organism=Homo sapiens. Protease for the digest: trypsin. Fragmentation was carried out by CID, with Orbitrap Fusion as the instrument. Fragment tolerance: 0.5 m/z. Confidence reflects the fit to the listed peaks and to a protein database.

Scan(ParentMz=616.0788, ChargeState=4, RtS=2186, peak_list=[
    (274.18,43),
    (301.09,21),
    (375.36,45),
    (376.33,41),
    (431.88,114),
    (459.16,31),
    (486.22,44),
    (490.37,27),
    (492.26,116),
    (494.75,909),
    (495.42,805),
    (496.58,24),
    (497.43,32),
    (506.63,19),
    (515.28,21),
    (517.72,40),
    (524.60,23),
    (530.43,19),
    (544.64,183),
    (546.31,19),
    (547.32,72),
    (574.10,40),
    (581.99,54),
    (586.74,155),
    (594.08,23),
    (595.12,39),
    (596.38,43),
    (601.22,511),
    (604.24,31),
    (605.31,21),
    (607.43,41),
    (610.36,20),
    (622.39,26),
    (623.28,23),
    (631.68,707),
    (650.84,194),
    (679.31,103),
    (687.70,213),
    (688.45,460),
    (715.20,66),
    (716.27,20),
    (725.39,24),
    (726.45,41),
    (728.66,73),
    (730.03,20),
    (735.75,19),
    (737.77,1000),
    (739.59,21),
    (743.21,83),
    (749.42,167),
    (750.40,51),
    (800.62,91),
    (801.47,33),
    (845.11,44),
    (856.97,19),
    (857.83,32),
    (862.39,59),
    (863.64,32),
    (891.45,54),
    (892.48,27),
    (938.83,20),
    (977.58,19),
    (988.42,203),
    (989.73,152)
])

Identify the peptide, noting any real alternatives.
1. [TMT6plex]-GEVAYIDGQVLVPPGYGQDVR | 99%

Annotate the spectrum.
b(12)^2+ (737.77), y(9)^2+ (494.75), b(10)^2+ (631.68), y(11)^2+ (601.22), b(11)^2+ (687.70), y(9) (988.42), y(12)^2+ (650.84), y(10)^2+ (544.64), b(5) (749.42), b(6)^2+ (431.88), b(11)-H2O^2+ or b(11)-NH3^2+ (679.31), y(15)^2+ (800.62), y(14)^2+ (743.21), b(6) (862.39), y(8) (891.45), b(5) M+1 (750.40), y(2) (274.18), y(8) M+1 (892.48), b(3) (515.28), b(7) (977.58)

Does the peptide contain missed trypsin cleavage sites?
There are none.

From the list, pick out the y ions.
y2, y8, y9, y10, y11, y12, y14 and y15.

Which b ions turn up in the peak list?
b3, b5, b6, b7, b10, b11 and b12.